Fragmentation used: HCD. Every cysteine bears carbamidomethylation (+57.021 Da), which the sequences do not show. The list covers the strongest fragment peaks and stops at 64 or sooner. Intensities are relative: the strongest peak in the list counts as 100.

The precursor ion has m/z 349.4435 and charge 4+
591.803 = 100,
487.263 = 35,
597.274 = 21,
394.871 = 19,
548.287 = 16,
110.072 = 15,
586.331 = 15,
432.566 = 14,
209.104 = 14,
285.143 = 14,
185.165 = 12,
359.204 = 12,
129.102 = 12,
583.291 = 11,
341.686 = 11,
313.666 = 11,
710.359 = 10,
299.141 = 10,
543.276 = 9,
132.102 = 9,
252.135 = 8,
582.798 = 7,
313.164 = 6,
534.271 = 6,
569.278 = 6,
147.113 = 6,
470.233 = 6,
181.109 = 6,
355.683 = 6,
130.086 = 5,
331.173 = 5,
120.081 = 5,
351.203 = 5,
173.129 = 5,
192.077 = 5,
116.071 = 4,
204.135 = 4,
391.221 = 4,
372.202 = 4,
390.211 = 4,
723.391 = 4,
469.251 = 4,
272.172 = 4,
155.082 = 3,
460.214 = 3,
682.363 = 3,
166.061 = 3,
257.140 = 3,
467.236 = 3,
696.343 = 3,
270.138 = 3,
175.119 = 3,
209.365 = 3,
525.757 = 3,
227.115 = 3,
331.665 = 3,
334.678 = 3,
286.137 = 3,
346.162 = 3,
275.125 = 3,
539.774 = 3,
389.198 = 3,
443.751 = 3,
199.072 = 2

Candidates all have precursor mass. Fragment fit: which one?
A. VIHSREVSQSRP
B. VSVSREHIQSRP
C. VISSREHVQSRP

Best fit: C

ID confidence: almost certain, 99%
Identified fragments: y10++ = 591.80; y4+ = 487.26; y10+++ = 394.87; y9++ = 548.29; immonium H = 110.07; y5+ = 586.33; y11+++ = 432.57; a2+ = 185.17; y3+ = 359.20; y10-NH3++ = 583.29; y10-H2O++ = 582.80; internal SSR-H2O = 313.16; y4-NH3+ = 470.23; internal SSR = 331.17; y1+ = 116.07; internal QSR = 372.20; y6+ = 723.39; y4-H2O+ = 469.25; y2+ = 272.17; internal SSRE = 460.21; y9-NH3++ = 539.77